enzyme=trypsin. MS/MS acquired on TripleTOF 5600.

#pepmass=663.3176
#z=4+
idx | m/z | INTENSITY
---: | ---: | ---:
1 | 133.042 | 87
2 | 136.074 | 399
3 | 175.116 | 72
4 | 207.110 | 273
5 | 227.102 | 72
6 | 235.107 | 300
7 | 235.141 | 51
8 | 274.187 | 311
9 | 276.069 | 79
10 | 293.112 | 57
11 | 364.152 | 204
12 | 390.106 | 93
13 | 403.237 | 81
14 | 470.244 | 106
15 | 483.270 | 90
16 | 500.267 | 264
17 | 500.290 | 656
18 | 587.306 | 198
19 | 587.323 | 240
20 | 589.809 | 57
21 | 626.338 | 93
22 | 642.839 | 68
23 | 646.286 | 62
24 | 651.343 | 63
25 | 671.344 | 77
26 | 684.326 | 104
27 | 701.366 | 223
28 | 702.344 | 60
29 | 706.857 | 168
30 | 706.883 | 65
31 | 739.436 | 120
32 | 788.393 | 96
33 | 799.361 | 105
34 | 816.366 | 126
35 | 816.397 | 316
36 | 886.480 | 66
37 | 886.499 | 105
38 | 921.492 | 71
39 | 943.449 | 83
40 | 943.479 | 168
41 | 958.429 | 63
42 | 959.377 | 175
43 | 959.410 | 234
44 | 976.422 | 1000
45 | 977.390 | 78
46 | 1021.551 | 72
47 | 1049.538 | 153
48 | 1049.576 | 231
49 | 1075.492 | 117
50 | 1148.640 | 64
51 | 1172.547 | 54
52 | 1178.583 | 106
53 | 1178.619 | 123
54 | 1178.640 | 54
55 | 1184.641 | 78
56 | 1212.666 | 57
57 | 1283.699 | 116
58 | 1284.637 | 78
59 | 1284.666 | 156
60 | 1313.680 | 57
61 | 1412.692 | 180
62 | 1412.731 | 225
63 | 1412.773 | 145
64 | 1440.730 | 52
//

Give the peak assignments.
{"y1": 175.116, "y2": 274.187, "y3": 403.237, "y4": 500.290, "y5": 587.323, "y6": 701.366, "y7": 816.397, "y8": 976.422, "y9": 1075.492, "b2": 235.107, "b3": 364.152, "b7": 943.479, "b10": 1284.637, "b10²⁺": 642.839, "b11": 1412.692, "b11²⁺": 706.857, "b12²⁺": 788.393, "y6-NH3": 684.326, "y7-NH3": 799.361, "y8-H2O": 958.429, "y8-NH3": 959.377, "a2": 207.110, "int. PE": 227.102, "int. C[Carbamidomethyl]D": 276.069, "int. PMLQ": 470.244, "Imm-C(cam)": 133.042, "Imm-Y": 136.074}

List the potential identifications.
YAEYFLRPMLQYVC[Carbamidomethyl]DNSPEVR
How sure: very strong

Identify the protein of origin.
Importin-5 (IPO5, O00410), residues 902 to 922.